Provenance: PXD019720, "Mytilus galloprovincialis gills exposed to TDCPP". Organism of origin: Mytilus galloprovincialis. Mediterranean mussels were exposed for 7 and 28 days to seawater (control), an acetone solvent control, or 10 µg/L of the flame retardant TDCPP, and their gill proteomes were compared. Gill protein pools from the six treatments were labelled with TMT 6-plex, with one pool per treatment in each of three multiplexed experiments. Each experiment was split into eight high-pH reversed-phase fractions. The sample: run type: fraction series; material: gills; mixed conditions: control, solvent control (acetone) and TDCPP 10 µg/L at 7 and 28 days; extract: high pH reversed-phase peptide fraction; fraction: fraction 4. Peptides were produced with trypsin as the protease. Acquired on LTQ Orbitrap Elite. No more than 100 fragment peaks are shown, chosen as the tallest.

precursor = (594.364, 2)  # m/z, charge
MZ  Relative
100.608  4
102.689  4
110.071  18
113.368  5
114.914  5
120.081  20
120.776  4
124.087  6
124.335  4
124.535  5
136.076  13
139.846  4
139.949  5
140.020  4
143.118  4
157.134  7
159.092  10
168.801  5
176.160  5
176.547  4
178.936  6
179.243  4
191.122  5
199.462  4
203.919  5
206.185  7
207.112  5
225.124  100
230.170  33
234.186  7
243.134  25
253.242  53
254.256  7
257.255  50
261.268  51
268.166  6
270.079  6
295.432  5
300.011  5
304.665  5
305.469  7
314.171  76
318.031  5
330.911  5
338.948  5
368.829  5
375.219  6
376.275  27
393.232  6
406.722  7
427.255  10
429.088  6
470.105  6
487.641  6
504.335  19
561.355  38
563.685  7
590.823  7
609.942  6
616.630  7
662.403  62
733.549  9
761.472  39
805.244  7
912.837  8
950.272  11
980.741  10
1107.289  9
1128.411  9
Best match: (ac)-TVAIVTGGAK(tmt)
Assignment confidence: 99%
Chemical formula: C50[13C]4H95N12[15N]O16 | Theoretical neutral mass: 1186.7124 Da | Explained intensity: 45% | Backbone bonds with an ion: 7 of 9 | Order not fixed by the main ion series: T1-V2, G8-A9
Peak labels:
  225.124 b_2-18
  230.170 whole tag
  243.134 b_2
  314.171 b_3
  376.275 y_1
  427.255 b_4
  504.335 y_3
  561.355 y_4
  662.403 y_5
  761.472 y_6